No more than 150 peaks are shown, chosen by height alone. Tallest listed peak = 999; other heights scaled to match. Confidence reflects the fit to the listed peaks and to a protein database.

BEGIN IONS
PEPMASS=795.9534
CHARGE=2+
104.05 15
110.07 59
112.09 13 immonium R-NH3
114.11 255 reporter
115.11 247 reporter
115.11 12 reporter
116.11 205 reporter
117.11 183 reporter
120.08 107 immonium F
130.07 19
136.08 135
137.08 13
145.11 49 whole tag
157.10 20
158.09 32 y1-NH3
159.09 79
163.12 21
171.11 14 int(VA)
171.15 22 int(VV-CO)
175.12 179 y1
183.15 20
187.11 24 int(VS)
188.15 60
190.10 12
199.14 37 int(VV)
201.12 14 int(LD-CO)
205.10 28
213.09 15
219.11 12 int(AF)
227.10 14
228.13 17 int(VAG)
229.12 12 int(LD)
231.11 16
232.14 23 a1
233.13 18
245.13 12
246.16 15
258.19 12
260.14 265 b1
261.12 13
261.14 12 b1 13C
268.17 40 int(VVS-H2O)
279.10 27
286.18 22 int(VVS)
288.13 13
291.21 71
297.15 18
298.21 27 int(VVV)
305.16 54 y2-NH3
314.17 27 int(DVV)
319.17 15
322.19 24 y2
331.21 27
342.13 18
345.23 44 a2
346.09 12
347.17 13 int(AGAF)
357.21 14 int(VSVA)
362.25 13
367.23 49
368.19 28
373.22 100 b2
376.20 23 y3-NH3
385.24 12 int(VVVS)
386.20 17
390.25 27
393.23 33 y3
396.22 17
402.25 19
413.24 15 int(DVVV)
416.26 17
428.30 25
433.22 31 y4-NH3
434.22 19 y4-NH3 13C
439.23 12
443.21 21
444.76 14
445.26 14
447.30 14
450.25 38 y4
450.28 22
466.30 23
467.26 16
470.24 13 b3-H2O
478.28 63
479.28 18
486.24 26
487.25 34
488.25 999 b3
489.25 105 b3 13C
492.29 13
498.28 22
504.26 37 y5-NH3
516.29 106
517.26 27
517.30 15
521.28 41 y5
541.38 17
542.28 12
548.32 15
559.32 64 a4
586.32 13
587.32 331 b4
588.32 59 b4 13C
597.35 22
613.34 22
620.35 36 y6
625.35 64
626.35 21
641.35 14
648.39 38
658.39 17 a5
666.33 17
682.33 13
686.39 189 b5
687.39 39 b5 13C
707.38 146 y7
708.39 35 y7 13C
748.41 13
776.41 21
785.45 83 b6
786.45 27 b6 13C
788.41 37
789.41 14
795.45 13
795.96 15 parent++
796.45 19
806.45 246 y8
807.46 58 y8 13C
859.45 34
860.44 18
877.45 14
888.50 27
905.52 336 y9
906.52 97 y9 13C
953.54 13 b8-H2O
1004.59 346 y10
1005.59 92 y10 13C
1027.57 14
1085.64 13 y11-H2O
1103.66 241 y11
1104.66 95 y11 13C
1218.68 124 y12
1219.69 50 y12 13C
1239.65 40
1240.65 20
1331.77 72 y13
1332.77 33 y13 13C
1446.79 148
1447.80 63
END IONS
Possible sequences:
- (itraq4)-DLDVVVVSVAGAFR, 0.99
Modifications: an iTRAQ 4-plex tag on the N-terminus
Calculated monoisotopic mass: 1589.8899 Da
Matched intensity: 74%
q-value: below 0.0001
Source protein: Atlastin-3 (Atl3, Q91YH5)
Position in protein: 57-70
Precursor neutral mass: 1589.892 Da
Residues the ladder does not order: none

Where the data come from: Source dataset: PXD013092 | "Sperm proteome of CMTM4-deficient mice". The specimen is from Mus musculus. Recorded for this sample: material: sperm; itraq mix: Cmtm4 knockout and wild type. Protein digestion was performed with trypsin. Measured on Q Exactive.